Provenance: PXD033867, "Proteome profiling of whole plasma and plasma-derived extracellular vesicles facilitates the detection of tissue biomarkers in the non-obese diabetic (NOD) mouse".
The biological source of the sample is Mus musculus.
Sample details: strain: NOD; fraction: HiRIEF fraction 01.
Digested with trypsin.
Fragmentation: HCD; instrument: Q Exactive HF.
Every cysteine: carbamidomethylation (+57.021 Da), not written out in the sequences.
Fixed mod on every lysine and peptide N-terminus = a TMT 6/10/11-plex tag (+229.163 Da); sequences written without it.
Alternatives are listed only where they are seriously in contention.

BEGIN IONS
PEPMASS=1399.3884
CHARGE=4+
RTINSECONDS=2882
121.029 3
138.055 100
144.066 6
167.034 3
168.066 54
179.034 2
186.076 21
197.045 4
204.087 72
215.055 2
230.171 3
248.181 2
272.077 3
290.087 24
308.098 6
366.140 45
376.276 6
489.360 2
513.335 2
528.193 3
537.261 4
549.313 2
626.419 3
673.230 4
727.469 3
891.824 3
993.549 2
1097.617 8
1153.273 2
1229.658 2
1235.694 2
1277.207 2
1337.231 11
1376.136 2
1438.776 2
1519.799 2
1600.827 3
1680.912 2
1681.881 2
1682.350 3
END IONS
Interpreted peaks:
376.276	y1
489.360	y2
626.419	y3
727.469	y4
1097.617	y8
549.313	y8(2+)
1680.912	y14
138.055	ox HexNAc fragment
144.066	ox HexNAc fragment
168.066	ox HexNAc-2H2O
186.076	ox HexNAc-H2O
204.087	ox HexNAc
366.140	ox HexHexNAc
528.193	ox Hex2HexNAc
891.824	Y1(3+)
1235.694	Y0(2+)
1337.231	Y1(2+)
1438.776	Y2(2+)
1519.799	Y3(2+)
1600.827	Y4(2+)
230.171	whole tag
Rank 1: VNLSFPSAQSLPASDTHLK, glycosylated (about 3123 Da of glycan, composition uncertain), taking the precursor as the M+1 isotope peak [0.90]
Precursor neutral mass: 5593.524 Da